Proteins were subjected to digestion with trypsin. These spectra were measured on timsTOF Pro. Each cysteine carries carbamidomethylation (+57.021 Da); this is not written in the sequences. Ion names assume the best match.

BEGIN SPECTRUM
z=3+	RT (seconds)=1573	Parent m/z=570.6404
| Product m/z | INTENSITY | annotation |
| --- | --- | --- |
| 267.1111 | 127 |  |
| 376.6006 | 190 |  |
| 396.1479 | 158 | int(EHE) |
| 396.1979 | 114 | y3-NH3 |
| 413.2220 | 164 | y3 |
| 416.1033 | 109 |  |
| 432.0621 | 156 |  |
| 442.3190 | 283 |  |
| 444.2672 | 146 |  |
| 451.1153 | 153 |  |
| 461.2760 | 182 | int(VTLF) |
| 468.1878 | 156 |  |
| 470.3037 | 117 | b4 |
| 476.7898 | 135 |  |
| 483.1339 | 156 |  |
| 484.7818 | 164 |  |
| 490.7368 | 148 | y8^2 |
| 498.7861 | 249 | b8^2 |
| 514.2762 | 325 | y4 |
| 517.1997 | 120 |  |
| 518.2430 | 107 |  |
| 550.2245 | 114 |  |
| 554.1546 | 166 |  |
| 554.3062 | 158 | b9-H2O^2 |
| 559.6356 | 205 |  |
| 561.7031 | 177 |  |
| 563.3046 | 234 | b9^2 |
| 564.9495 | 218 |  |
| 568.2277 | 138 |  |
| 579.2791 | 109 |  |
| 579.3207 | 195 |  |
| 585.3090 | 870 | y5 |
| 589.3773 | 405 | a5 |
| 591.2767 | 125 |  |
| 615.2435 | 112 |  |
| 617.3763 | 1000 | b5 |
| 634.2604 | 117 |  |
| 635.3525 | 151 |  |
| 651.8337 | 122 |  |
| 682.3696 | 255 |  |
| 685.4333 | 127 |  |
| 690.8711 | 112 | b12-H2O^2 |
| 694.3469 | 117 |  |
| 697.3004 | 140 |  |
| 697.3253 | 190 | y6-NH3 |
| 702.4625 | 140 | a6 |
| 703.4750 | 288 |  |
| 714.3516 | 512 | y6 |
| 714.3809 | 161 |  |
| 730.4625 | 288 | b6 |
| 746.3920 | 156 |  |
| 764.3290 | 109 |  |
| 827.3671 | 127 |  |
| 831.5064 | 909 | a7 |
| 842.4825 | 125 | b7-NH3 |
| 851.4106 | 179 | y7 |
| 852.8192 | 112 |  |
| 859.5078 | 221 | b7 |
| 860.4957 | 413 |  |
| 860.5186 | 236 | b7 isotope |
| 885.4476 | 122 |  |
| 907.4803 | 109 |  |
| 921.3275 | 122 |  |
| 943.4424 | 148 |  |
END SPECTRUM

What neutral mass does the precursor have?
It comes to 1708.899 Da, via (m/z − 1.00728) × 3.

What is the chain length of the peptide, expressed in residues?
Number of residues: 14.

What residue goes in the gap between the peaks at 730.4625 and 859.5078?
Observed difference: 129.0453. Matching residue: glutamate (E). Residue mass: 129.0426.

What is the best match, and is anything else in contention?
RVTLFLEHEATTHR
Reliability: 99%
Could also be: none

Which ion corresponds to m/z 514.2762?
The ion at m/z 514.2762 is y4, corresponding to the last 4 residues (TTHR), charge 1+.

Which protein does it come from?
Complement C4B (Chido/Rodgers blood group) (c4b, A0A674E8Q3, Salmo trutta), residues 52 to 65; the same sequence is also encoded elsewhere (other genes: 1).